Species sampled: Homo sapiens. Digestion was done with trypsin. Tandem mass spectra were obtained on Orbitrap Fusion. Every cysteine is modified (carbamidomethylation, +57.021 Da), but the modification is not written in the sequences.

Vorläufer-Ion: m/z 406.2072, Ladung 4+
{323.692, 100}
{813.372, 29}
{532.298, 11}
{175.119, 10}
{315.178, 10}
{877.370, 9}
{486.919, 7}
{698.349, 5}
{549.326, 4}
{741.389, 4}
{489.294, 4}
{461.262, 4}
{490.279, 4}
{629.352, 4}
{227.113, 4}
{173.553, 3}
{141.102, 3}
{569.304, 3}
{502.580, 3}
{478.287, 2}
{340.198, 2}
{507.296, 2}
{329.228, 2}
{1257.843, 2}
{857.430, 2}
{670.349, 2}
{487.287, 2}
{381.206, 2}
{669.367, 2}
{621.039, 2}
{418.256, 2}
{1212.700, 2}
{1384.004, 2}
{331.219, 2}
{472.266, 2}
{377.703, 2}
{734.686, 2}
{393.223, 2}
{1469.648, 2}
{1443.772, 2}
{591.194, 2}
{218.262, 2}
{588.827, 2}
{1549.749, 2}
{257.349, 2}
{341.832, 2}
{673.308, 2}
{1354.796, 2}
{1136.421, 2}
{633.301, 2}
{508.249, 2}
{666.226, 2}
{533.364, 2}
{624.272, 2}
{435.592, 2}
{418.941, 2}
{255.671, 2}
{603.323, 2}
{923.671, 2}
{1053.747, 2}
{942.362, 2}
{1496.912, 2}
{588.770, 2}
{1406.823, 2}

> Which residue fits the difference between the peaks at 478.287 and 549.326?
Here the gap is 71.039, a match for alanine (A) with its residue mass of 71.037.

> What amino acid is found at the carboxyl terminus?
R (arginine).

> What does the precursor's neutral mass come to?
By the relation M = (m/z − 1.00728) × 4, M is 1620.800 Da.

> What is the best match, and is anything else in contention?
VSRLM(ox)EEDPAFRR
Chance of being right: 0.99

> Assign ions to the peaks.
y1 at 175.119, y5-17^2 at 315.178, y5^2 at 323.692, y2 at 331.219, y6^2 at 381.206, y3-17 at 461.262, int. PAFR at 472.266, y3 at 478.287, y12^3 at 508.249, y4-17 at 532.298, y4 at 549.326, b5 at 603.323, y5-17 at 629.352